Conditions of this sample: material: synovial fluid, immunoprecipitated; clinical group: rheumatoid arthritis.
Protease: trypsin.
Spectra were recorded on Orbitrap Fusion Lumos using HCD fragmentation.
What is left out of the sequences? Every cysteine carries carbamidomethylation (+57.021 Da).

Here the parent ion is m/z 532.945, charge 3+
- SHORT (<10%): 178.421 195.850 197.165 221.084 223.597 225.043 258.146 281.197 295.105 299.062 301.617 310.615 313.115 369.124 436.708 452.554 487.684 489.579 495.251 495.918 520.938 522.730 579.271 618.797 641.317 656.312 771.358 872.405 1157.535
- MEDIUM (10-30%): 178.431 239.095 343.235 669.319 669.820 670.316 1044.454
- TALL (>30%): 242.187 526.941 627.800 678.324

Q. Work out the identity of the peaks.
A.
242.187 → b2
343.235 → b3
436.708 → y7(2+)
452.554 → y12(3+)
495.251 → y13(3+)
522.730 → y9(2+)
526.941 → precursor-H2O(3+)
579.271 → y10(2+)
618.797 → y11-H2O(2+)
627.800 → y11(2+)
669.319 → y12-H2O(2+)
669.820 → y12-H2O(2+) isotope
670.316 → y5
678.324 → y12(2+)
771.358 → y6
872.405 → y7
1044.454 → y9
1157.535 → y10

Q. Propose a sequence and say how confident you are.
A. LKTPLGDTTHTCPR (confident)